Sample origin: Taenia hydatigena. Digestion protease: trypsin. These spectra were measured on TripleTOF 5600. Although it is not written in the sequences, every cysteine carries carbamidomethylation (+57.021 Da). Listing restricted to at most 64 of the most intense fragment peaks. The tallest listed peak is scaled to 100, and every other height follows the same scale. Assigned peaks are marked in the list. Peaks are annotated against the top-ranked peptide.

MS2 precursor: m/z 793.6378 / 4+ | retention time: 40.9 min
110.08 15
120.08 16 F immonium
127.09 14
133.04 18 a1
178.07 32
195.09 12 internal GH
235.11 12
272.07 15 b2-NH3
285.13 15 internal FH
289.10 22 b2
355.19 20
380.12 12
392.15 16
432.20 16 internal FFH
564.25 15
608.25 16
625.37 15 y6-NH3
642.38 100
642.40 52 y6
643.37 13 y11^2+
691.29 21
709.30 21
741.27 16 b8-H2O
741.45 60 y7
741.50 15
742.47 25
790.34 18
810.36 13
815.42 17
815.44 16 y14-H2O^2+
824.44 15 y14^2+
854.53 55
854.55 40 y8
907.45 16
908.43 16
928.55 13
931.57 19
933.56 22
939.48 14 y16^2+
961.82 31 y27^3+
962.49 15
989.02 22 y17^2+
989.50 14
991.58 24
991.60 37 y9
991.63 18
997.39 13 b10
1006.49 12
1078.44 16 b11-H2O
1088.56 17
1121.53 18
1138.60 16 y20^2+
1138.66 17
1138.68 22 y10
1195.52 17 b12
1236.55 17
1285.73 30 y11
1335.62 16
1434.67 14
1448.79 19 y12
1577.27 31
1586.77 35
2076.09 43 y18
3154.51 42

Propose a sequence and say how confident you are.
1. CQGGNNAGHTVVVDDAQYFFHLVPSGIIR (almost certain)